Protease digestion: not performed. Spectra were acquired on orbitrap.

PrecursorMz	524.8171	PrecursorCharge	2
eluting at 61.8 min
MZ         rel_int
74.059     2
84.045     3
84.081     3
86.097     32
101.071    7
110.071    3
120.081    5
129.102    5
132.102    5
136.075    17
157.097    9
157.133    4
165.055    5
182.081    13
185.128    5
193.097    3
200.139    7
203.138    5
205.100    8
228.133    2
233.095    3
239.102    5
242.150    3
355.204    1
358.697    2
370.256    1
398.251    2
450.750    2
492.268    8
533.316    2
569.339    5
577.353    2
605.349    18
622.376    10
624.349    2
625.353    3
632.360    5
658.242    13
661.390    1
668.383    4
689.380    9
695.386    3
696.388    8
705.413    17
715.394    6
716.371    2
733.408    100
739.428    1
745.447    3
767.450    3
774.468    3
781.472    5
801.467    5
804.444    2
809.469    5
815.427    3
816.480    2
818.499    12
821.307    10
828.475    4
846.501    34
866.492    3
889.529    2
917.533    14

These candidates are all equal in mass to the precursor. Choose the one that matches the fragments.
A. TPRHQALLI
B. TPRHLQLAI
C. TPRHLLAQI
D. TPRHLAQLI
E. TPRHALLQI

Candidate B: TPRHLQLAI. Matched fragment ions of the b and y series: 5 for A, 8 for B, 5 for C, 6 for D and 4 for E.

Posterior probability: 99%
Ion assignments:
a(1)	74.059
imm. Q-NH3	84.045
imm. L/I	86.097
imm. Q	101.071
imm. H	110.071
y(1)	132.102
y(2)-H2O	185.128
y(2)	203.138
internal-LQ	242.150
b(3)	355.204
b(6)-NH3²⁺	358.697
b(8)-NH3²⁺	450.750
b(4)	492.268
a(5)	577.353
b(5)	605.349
internal-PRHLQ	632.360
a(6)	705.413
b(6)-H2O	715.394
b(6)-NH3	716.371
b(6)	733.408
internal-PRHLQL	745.447
a(7)	818.499
b(7)-H2O	828.475
b(7)	846.501
b(8)	917.533